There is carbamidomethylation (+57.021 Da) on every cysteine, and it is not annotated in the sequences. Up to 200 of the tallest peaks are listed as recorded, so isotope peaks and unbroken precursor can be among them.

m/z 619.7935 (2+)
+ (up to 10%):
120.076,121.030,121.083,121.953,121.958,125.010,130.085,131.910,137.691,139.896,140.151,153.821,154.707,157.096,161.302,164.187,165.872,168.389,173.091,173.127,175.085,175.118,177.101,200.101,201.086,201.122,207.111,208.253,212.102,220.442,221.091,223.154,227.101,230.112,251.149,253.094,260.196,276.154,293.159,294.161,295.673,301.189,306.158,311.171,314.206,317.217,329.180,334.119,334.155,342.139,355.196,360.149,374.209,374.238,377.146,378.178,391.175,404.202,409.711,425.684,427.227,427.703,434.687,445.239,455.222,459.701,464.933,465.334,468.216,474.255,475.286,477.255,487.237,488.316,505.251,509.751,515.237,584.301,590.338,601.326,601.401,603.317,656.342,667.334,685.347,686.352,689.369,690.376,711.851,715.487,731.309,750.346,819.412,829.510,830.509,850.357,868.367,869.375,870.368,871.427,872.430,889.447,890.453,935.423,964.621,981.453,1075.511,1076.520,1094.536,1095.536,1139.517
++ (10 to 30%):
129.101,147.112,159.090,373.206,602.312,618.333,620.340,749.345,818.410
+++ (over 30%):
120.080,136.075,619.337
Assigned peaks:
mz,ion
147.112,y1 +K
276.154,y2 +E
373.206,y3 +P
474.255,y4 +T
602.312,y6 +GA
749.345,y7 +M[Oxidation]
935.423,y8 +W
468.216,y8^2
1139.517,y10 +GF
157.096,b2 +VG
130.085,y1-NH3
355.196,y3-H2O
584.301,y6-H2O
685.347,y7-CH4SO
871.427,y8-CH4SO
459.701,y8-NH3^2
1075.511,y10-CH4SO
129.101,a2
212.102,internal GAT-H2O
230.112,internal GAT
377.146,internal M[Oxidation]GAT
391.175,internal GFW
120.080,Imm-F
159.090,Imm-W
121.083,Imm-F+i
374.209,y3+i
603.317,y6+i
686.352,y7-CH4SO+i
750.346,y7+i
872.430,y8-CH4SO+i
1076.520,y10-CH4SO+i
Top hit: VGFWM[Oxidation]GATPEK
Reliability: 99%
Elemental formula: C57H83N13O16S
Calculated mass: 1237.5801 Da
Matched intensity: 33%
Bond coverage: 9 of 10
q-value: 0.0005
Order taken from the database: G6-A7

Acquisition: The sample was prepared from Flavobacterium johnsoniae UW101. Sample details: strain: UW101; material: soluble fraction; extract: SDS-PAGE gel bands, trypsin digest. For digestion, trypsin was used. Measured on Orbitrap Fusion Lumos.